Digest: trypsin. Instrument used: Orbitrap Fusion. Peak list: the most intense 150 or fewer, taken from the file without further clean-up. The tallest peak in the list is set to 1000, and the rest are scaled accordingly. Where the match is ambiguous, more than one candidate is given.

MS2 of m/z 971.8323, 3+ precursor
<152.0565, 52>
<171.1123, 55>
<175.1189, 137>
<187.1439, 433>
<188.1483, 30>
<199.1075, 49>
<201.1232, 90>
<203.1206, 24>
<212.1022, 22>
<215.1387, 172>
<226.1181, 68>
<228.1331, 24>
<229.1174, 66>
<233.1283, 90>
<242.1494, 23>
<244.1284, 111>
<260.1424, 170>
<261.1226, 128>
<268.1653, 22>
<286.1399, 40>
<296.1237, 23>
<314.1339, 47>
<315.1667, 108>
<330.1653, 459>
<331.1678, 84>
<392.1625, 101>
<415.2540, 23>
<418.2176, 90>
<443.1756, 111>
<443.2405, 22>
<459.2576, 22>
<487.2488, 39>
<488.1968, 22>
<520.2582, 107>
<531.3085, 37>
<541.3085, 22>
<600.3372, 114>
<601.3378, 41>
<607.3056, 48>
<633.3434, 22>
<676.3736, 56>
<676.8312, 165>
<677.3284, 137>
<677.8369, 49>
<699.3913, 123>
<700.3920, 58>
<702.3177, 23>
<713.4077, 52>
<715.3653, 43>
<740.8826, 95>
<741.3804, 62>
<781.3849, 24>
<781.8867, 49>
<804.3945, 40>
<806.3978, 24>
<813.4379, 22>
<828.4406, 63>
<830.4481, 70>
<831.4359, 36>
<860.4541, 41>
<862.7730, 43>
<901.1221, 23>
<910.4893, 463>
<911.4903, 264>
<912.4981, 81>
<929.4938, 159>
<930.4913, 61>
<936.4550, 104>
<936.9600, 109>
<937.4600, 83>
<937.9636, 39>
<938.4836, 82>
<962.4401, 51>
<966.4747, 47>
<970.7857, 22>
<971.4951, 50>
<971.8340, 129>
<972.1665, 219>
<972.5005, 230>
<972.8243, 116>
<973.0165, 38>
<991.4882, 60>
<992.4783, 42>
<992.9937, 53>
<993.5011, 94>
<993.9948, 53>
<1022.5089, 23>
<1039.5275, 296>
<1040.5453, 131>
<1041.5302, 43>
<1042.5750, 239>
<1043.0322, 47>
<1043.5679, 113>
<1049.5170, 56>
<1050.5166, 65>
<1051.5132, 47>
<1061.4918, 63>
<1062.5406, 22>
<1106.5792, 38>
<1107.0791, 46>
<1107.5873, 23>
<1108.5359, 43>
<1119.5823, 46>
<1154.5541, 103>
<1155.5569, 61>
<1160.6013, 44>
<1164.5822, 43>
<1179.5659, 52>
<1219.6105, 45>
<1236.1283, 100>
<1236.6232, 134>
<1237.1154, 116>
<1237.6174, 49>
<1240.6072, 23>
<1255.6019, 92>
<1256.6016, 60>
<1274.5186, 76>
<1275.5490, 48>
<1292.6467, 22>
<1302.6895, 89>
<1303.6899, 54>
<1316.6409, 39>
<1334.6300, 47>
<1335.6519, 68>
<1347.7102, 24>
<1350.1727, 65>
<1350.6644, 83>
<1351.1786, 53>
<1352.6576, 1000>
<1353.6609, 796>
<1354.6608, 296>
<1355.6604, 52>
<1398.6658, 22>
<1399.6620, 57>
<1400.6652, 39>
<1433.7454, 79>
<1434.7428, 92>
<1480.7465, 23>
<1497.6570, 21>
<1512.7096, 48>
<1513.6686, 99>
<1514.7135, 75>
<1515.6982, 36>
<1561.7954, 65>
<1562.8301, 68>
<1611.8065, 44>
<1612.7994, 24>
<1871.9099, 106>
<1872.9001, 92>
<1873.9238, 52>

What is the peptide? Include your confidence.
TLDIGSDKVLPYMKPTDEPNPALGWR
Probability correct: 99%
Other contenders: none

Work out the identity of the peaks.
IG internal	171.1123
y1+	175.1189
a2+	187.1439
a2+ 13C	188.1483
PT internal	199.1075
LD-CO internal	201.1232
PN internal	212.1022
b2+	215.1387
LD internal	229.1174
PY-CO internal	233.1283
ALG internal	242.1494
DK internal	244.1284
MK internal	260.1424
PY internal	261.1226
DIG internal	286.1399
PTD-H2O internal	296.1237
PTD internal	314.1339
b3+	330.1653
b3+ 13C	331.1678
PYM internal	392.1625
y3+	418.2176
PTDE internal	443.1756
PYMK internal	520.2582
y4+	531.3085
y12++	676.8312
y12++ 13C	677.3284
y6+	699.3913
y6+ 13C	700.3920
y13++	740.8826
y13++ 13C	741.3804
y14++	806.3978
y7+	813.4379
y8+	910.4893
y8+ 13C	911.4903
y8+ 13C2	912.4981
b9+	929.4938
b9+ 13C	930.4913
y16++	936.4550
y16++ 13C	936.9600
y16++ 13C2	937.4600
y16++ 13C3	937.9636
precursor+++	971.8340
precursor+++ 13C	972.1665
precursor+++ 13C2	972.5005
y17++	992.9937
b18-H2O++	993.5011
b18-H2O++ 13C	993.9948
y9-NH3+	1022.5089
y9+	1039.5275
b10+	1042.5750
y19++	1106.5792
y19++ 13C	1107.0791
y19++ 13C2	1107.5873
y10+	1154.5541
y10+ 13C	1155.5569
y22++	1236.1283
y22++ 13C	1236.6232
y22++ 13C2	1237.1154
y22++ 13C3	1237.6174
y11+	1255.6019
y11+ 13C	1256.6016
y23++	1292.6467
b12+	1302.6895
b12+ 13C	1303.6899
y12-H2O+	1334.6300
y24++	1350.1727
y24++ 13C	1350.6644
y12+	1352.6576
y12+ 13C	1353.6609
y12+ 13C2	1354.6608
y12+ 13C3	1355.6604
b13+	1433.7454
b13+ 13C	1434.7428
y13+	1480.7465
y14+	1611.8065
y14+ 13C	1612.7994
y16+	1871.9099
y16+ 13C	1872.9001

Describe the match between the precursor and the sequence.
Taking 971.8320 as the calculated m/z, the error equals +0.3 ppm.